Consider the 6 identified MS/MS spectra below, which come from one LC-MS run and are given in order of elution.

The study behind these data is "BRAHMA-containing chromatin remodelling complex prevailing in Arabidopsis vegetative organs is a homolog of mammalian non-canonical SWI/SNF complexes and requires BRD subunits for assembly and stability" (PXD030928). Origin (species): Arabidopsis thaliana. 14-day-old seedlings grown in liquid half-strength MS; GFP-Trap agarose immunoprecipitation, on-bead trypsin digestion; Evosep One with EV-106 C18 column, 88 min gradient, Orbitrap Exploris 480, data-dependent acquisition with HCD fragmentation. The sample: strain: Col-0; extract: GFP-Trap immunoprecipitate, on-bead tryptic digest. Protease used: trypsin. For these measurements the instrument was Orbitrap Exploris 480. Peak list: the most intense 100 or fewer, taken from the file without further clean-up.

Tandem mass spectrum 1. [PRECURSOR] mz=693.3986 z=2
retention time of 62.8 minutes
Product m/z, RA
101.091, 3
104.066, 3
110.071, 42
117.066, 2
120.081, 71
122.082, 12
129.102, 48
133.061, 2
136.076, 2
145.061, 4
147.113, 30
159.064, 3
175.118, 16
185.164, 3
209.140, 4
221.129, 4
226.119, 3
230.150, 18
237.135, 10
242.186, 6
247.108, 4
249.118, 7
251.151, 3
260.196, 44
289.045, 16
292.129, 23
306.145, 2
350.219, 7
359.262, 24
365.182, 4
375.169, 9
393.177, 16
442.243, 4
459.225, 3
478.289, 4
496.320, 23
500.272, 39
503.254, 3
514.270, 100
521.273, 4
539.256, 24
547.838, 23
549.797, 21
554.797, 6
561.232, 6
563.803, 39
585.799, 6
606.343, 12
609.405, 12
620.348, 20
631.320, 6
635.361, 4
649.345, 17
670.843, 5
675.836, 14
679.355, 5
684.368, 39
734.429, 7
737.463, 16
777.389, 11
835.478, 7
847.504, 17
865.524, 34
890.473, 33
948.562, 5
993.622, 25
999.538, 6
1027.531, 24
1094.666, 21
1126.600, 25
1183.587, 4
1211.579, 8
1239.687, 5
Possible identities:
1. SGFTKQQLHVLK 99%
Explained peaks: {"514.270": "b9^2", "120.081": "imm(F)", "129.102": "y1-H2O", "260.196": "y2", "110.071": "imm(H)", "563.803": "b10^2", "865.524": "y7", "890.473": "b8", "147.113": "y1", "1126.600": "b10", "993.622": "y8", "359.262": "y3", "1027.531": "b9", "547.838": "y9^2", "496.320": "y4", "292.129": "b3", "1094.666": "y9", "620.348": "b11^2", "230.150": "internal TK", "737.463": "y6", "393.177": "b4", "609.405": "y5", "777.389": "b7", "237.135": "internal HV", "375.169": "b4-H2O", "350.219": "internal LHV", "999.538": "a9", "631.320": "b6-H2O", "242.186": "y2-H2O", "554.797": "b10-H2O^2", "1239.687": "b11", "145.061": "b2", "521.273": "b5", "209.140": "internal HV-CO", "365.182": "a4", "251.151": "internal LH", "117.066": "a2", "306.145": "internal GFT"}

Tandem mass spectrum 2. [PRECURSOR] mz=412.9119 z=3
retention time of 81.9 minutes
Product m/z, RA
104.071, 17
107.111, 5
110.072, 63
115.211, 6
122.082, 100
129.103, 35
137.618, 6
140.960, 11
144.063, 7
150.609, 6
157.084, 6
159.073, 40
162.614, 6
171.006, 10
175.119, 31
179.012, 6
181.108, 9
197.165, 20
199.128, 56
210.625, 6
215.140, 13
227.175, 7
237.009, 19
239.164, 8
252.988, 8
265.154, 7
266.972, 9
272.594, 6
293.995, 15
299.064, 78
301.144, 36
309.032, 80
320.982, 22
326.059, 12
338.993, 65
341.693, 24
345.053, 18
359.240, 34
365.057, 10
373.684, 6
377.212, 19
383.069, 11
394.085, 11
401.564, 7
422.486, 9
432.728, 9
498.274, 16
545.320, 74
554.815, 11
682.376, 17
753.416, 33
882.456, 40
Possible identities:
1. KLLEAHWAIR 99%
Explained peaks: {"545.320": "y4", "110.072": "imm(H)", "882.456": "y7", "359.240": "y3", "753.416": "y6", "175.119": "y1", "341.693": "y5^2", "377.212": "y6^2", "682.376": "y5", "498.274": "y8^2", "554.815": "y9^2", "432.728": "y7-H2O^2"}

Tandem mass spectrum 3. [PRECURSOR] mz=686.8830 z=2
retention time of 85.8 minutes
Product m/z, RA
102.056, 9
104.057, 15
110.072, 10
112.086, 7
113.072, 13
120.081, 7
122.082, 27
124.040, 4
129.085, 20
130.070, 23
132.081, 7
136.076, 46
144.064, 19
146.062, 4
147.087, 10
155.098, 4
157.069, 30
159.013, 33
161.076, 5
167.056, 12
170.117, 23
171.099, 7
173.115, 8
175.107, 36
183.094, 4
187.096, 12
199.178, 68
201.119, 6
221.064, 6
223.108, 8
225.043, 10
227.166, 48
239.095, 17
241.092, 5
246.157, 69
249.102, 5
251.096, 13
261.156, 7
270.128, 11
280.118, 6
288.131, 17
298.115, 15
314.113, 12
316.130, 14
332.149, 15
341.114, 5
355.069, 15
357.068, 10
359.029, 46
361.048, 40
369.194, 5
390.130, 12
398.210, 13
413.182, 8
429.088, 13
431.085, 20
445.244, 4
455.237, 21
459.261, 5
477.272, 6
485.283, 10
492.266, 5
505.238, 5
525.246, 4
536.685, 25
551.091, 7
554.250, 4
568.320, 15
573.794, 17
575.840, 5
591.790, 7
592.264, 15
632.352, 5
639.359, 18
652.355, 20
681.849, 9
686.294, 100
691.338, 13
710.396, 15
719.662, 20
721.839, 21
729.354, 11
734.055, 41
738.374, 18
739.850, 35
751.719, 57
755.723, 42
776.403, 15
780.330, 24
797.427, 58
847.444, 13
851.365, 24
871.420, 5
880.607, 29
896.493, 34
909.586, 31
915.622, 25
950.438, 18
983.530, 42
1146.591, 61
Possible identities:
1. LIYSVSAALGHNK 99%
Explained peaks: {"199.178": "a2", "1146.591": "y11", "797.427": "y8", "136.076": "imm(Y)", "983.530": "y10", "896.493": "y9", "455.237": "y4", "639.359": "y6", "573.794": "y11^2", "710.396": "y7", "568.320": "y5", "398.210": "y3", "110.072": "imm(H)", "261.156": "y2", "477.272": "b4", "459.261": "b4-H2O", "492.266": "y10^2"}

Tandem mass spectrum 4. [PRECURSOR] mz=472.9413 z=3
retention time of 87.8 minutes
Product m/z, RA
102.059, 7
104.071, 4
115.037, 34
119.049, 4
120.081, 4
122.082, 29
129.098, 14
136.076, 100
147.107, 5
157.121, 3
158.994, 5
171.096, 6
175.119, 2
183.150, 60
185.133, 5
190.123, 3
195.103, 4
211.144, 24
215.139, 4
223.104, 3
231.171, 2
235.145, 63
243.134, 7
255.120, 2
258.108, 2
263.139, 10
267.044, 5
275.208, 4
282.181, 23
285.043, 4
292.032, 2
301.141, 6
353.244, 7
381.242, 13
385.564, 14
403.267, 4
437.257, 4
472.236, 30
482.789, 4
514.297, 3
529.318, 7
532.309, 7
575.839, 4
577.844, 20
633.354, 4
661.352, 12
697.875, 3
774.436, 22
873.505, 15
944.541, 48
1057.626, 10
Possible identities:
1. YVPIAVLEEQKK 99%
Explained peaks: {"136.076": "imm(Y)", "235.145": "a2", "183.150": "internal PI-CO", "944.541": "y8", "211.144": "internal PI", "282.181": "internal PIA", "774.436": "y6", "577.844": "y10^2", "873.505": "y7", "385.564": "y10^3", "661.352": "y5", "263.139": "b2", "1057.626": "y9", "532.309": "y4", "243.134": "internal LE", "529.318": "y9^2", "275.208": "y2", "403.267": "y3", "215.139": "internal LE-CO", "437.257": "y7^2", "514.297": "y4-H2O", "258.108": "internal EQ"}

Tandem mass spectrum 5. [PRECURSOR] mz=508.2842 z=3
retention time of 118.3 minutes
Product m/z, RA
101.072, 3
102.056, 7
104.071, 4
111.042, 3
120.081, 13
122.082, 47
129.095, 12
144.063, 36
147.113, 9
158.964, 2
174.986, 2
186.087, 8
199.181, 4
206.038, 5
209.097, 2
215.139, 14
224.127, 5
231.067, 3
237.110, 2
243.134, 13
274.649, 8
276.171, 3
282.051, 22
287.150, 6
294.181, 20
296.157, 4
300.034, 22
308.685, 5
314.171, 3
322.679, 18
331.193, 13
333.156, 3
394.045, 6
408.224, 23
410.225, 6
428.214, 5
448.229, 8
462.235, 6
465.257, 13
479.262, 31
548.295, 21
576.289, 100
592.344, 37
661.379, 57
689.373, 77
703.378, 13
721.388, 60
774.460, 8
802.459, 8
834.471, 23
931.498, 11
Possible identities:
1. FRGSQILELANFK 99%
Explained peaks: {"576.289": "b5", "689.373": "b6", "721.388": "y6", "661.379": "a6", "592.344": "y5", "479.262": "y4", "834.471": "y7", "408.224": "y3", "548.295": "a5", "294.181": "y2", "215.139": "internal LE-CO", "243.134": "internal LE", "703.378": "y6-H2O", "120.081": "imm(F)", "931.498": "b8", "147.113": "y1", "186.087": "internal AN", "802.459": "b7", "774.460": "a7", "448.229": "b4", "102.056": "imm(E)", "287.150": "b2-NH3", "462.235": "y4-NH3", "428.214": "internal ELAN", "101.072": "imm(Q)", "276.171": "y2-H2O", "314.171": "internal ELA", "333.156": "internal ANF"}

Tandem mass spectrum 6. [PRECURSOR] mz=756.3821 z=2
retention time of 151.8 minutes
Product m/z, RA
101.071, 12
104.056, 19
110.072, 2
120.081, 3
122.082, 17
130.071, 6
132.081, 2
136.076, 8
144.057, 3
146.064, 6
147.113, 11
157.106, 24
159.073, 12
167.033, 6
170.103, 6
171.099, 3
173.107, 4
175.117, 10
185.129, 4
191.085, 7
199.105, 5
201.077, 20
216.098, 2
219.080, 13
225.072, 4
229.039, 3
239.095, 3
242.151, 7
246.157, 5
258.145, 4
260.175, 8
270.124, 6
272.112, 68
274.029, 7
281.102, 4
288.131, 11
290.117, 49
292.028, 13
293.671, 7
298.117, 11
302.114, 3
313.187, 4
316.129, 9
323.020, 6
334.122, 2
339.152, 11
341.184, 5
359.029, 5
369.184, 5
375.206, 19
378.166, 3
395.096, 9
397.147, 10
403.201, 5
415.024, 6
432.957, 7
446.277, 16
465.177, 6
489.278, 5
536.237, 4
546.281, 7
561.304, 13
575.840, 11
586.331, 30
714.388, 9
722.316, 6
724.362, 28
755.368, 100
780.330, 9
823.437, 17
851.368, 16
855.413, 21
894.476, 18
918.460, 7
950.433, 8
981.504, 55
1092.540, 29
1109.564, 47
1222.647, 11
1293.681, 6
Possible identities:
1. MSAIQSAVYDWIK 99%
Explained peaks: {"981.504": "y8", "290.117": "b3", "1109.564": "y9", "1092.540": "y9-NH3", "724.362": "y5", "375.206": "a4", "894.476": "y7", "823.437": "y6", "446.277": "y3", "219.080": "b2", "561.304": "y4", "101.071": "imm(Q)", "1222.647": "y10", "147.113": "y1", "136.076": "imm(Y)", "191.085": "a2", "546.281": "y9-H2O^2", "465.177": "internal YDW", "1293.681": "y11", "403.201": "b4", "258.145": "internal SAV", "313.187": "internal AIQ", "378.166": "internal VYD"}